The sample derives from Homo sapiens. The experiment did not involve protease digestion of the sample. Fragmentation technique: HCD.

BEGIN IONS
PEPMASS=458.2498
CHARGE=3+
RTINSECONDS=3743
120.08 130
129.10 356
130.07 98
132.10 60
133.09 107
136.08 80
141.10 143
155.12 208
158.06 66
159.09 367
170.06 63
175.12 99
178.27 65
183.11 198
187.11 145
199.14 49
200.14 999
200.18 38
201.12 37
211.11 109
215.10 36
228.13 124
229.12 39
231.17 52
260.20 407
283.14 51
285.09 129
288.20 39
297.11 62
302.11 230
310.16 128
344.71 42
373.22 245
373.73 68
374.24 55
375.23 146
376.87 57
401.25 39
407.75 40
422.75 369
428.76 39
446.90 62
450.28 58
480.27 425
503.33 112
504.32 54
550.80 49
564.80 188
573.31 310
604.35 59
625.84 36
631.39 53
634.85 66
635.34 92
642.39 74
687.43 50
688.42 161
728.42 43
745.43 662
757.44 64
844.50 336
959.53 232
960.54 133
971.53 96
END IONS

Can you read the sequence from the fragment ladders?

Precursor: m/z 458.2498; charge: 3+; neutral mass: 1371.728 Da.

y ladder, read from the C-terminal end, beginning with water plus a proton (19.018):
y1 175.12: +156.10 = R
y2 288.20: +113.08 = L/I
y3 375.23: +87.03 = S
y4 503.33: +128.10 = K
y5 631.39: +128.06 = Q
y? 745.43: +114.04 = a gap consistent with N, or G + G
y? 844.50: +99.07 = V
y? 959.53: +115.03 = D
Between the last y ion and the whole peptide (MH+): 413.20 = a gap of unknown composition

From these steps alone: (413.20 Da)DV(114.04 Da)QKSLR. L stands for leucine or isoleucine, which have the same mass.

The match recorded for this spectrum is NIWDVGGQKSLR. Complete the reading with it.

- NIW: calculated 413.206, observed 413.20
- GG: calculated 114.043, observed 114.04
Whole peptide: calculated 1371.726 Da, measured 1371.728.

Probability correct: 99%
Fragment annotation: 175.12 [y1 +R], 288.20 [y2 +L], 375.23 [y3 +S], 503.33 [y4 +K], 631.39 [y5 +Q], 344.71 [y6^2 +G], 745.43 [y7 +G], 373.22 [y7^2], 844.50 [y8 +V], 422.75 [y8^2], 959.53 [y9 +D], 480.27 [y9^2], 573.31 [y10^2 +W], 228.13 [b2 +NI], 564.80 [y10-17^2], 211.11 [b2-17], 200.14 [a2], 183.11 [internal SL-18], 187.11 [internal DV-28], 201.12 [internal SL], 215.10 [internal DV], 302.11 [internal WD], 159.09 [imm W]